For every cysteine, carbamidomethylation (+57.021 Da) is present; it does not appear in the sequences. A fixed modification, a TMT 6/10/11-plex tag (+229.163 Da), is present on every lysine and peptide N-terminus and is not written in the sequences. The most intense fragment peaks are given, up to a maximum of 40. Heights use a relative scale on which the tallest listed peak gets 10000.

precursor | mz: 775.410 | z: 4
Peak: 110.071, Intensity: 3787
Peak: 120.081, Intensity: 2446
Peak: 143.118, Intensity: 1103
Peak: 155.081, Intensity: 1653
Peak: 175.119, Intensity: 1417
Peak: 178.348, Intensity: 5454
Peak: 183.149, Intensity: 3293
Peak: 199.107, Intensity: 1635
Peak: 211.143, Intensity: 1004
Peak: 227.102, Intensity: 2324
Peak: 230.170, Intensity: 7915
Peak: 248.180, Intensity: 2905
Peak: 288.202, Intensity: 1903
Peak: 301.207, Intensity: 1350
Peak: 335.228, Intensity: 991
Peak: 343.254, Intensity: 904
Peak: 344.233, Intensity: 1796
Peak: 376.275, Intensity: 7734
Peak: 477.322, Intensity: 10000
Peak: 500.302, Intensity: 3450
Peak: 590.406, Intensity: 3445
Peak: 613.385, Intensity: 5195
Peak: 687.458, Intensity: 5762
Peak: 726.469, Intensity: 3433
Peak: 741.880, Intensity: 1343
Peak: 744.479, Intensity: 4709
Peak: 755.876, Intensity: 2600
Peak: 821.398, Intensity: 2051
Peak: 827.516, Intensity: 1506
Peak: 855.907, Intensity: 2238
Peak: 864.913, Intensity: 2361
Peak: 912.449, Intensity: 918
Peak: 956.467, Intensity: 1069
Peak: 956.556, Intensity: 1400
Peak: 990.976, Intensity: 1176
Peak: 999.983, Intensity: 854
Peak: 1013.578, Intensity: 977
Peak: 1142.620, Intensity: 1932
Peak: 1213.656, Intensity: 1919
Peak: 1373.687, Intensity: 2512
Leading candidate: AAGALLTEGEACHMSLSSPELGPLTK
How sure: 99%
Not ruled out: nothing close
Mods: only the fixed ones
Theoretical neutral mass: 3097.6194 Da
Explained intensity: 81%
Organism: Homo sapiens
Precursor neutral mass: 3097.611 Da
Residues whose order the peaks leave open: A2-A4, L16-L21
Fragment assignments: 110.071 [imm H], 155.081 [int GP], 183.149 [int PL-CO], 199.107 [int PE-CO], 211.143 [int PL], 227.102 [int PE], 230.170 [tag ion], 301.207 [b1], 335.228 [y4-H2O++], 344.233 [y4++], 376.275 [y1], 477.322 [y2], 500.302 [b4], 590.406 [y3], 613.385 [b5], 687.458 [y4], 726.469 [b6], 744.479 [y5], 755.876 [b13++], 821.398 [b14++], 827.516 [b7], 855.907 [b15-H2O++], 864.913 [b15++], 912.449 [b16-H2O++], 956.556 [b8], 1013.578 [b9], 1142.620 [b10], 1213.656 [b11], 1373.687 [b12]

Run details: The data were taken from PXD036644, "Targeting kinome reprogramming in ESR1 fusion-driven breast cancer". The study covers Homo sapiens and Mus musculus. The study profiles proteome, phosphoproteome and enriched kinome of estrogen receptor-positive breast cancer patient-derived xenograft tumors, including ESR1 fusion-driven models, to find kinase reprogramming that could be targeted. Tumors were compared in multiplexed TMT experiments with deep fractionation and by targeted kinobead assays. Conditions of this sample: material: patient-derived xenograft tumor; clinical group: ER-positive breast cancer; fraction: 04. Proteins were subjected to digestion with trypsin. Which instrument and fragmentation? LTQ Orbitrap and HCD.